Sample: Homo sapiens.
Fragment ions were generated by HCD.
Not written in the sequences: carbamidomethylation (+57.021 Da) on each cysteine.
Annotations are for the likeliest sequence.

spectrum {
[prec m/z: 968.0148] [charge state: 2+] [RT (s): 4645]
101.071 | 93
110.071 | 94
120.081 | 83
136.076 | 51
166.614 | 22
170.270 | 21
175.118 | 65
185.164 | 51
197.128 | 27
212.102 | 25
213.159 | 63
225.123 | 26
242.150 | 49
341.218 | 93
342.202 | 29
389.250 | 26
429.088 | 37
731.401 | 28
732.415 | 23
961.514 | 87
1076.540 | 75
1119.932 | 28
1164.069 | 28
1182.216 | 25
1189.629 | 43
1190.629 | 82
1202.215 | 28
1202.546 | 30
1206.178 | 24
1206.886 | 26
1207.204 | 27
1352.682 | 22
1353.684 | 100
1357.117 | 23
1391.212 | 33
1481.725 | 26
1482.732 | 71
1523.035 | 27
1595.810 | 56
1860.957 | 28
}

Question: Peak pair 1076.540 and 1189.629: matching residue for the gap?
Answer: Here the gap is 113.089, a match for leucine or isoleucine (L/I) with its residue mass of 113.084.

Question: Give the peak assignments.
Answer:
ion	m/z
y1 +R	175.118
y3 +TL	389.250
y6 +VNE	731.401
y8 +MV	961.514
y9 +D	1076.540
y10 +L	1189.629
y11 +Y	1352.682
y12 +E	1481.725
b2 +VL	213.159
b3 +Q	341.218
a2	185.164
Imm-Q	101.071
Imm-Y	136.076

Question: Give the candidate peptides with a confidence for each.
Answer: VLQLEYLDMVVNETLR
Confidence: 99%